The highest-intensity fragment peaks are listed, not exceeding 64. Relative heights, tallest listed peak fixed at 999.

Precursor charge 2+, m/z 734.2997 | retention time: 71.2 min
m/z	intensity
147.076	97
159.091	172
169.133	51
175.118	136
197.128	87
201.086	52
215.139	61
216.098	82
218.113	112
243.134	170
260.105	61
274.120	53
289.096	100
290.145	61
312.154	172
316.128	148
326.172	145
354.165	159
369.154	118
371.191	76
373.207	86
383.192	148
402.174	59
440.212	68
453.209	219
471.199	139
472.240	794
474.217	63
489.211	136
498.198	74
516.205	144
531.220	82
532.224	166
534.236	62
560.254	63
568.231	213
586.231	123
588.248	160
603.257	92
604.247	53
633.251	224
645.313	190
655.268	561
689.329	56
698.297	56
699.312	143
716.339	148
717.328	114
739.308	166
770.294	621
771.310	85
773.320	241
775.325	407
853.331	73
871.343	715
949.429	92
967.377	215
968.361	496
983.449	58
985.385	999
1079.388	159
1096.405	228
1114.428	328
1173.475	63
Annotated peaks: 175.118 y1, 290.145 y2, 453.209 y3, 568.231 y4, 655.268 y5, 770.294 y6, 871.343 y7, 985.385 y8, 1114.428 y9, 354.165 b3, 698.297 b6, 853.331 y7-18, 967.377 y8-18, 968.361 y8-17, 326.172 a3, 215.139 internal EI-28, 216.098 internal NT, 243.134 internal EI
First choice: (pyro)-QEIENTDSDYDR, very high
Elemental formula: C59H86N16O28
Intensity explained: 46%
Cleavages seen: 9 of 11
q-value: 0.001
Order not fixed by the main ion series: Q1-I3

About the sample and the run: Derived from Schaalia odontolytica. Sample details: material: cell wall; medium: brain heart infusion (BHI) broth; time: 24 h growth; extract: mutanolysin-released cell wall proteins. The protein sample was treated with trypsin for digestion. Acquired on Orbitrap Fusion.